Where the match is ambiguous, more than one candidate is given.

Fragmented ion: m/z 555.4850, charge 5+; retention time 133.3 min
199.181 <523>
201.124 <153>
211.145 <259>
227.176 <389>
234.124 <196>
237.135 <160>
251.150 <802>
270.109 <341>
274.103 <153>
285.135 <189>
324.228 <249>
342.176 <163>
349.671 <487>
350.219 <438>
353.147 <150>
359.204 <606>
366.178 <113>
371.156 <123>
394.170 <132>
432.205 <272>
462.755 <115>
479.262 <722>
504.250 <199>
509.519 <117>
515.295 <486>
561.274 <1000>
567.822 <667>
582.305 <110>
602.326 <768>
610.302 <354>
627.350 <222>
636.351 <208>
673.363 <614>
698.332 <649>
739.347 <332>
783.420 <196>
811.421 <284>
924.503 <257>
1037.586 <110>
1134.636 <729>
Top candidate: IHVEMEPGDTVFFHPILIHGSGANR
Conf.: 0.99
Chemical formula: C125H189N35O35S; Precursor error: +2.9 ppm; Explained intensity: 77%; Taxon: Caenorhabditis elegans; Order not shown by the fragments: I1-H2, P7-V11, S21-R25
Assigned peaks: 199.18 int(IL-CO), 201.12 int(TV), 211.15 int(PI), 227.18 int(IL), 237.14 int(HV), 251.15 b2, 270.11 int(PGD), 274.10 int(GDT), 285.14 int(FH), 324.23 int(PIL), 349.67 y7++, 350.22 b3, 366.18 int(HVE), 371.16 int(PGDT), 432.21 int(FFH), 462.76 y9++, 479.26 b4, 504.25 y5, 561.27 y6, 567.82 y11++, 582.31 a5, 610.30 b5, 627.35 y12-H2O++, 636.35 y12++, 698.33 y7, 739.35 b6, 783.42 y14++, 811.42 y8, 924.50 y9, 1037.59 y10, 1134.64 y11

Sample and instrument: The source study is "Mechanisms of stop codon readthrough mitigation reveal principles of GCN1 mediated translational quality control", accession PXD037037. The study's record names Caenorhabditis elegans and Homo sapiens. Protease for the digest: trypsin. Spectra were acquired by HCD fragmentation; the instrument was Q Exactive HF.